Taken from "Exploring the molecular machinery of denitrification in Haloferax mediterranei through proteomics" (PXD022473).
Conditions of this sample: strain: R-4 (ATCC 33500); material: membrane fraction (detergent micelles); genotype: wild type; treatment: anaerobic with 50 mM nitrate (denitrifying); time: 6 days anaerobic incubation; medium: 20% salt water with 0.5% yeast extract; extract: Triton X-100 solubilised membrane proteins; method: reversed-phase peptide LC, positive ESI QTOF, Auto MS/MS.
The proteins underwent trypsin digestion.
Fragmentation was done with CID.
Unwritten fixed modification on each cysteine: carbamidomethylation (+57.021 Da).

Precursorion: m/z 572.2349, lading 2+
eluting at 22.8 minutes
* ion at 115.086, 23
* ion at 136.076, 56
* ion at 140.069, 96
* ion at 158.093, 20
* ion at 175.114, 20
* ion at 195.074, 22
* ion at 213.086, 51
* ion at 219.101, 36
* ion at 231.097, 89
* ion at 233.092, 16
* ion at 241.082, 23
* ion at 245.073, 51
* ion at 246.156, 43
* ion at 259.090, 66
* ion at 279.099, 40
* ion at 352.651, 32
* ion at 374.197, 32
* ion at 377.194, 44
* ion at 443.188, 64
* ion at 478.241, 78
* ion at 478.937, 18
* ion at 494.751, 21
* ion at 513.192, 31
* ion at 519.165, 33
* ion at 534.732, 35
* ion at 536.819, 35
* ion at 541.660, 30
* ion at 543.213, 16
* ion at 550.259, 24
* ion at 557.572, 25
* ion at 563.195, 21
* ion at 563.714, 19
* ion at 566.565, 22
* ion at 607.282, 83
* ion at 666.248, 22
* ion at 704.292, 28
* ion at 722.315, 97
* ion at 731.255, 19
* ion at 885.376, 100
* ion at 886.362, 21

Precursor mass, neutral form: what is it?
By the relation M = (m/z − 1.00728) × 2, M is 1142.455 Da.

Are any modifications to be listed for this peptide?
No modifications to list.

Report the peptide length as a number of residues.
9 residues long.

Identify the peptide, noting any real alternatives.
EEYDETMAR [high]

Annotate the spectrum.
246.156 = y2+ | 377.194 = y3+ | 478.241 = y4+ | 607.282 = y5+ | 722.315 = y6+ | 885.376 = y7+ | 443.188 = y7++ | 259.090 = b2+ | 158.093 = y1-NH3+ | 704.292 = y6-H2O+ | 352.651 = y6-H2O++ | 241.082 = b2-H2O+ | 519.165 = b4-H2O+ | 231.097 = a2+ | 563.714 = parent-NH3++ | 233.092 = internal-TM | 245.073 = internal-DE | 136.076 = Imm-Y

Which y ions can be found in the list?
y2, y3, y4, y5, y6 and y7.

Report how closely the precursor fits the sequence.
The m/z should be 572.2348 in theory, so the error is +0.2 ppm.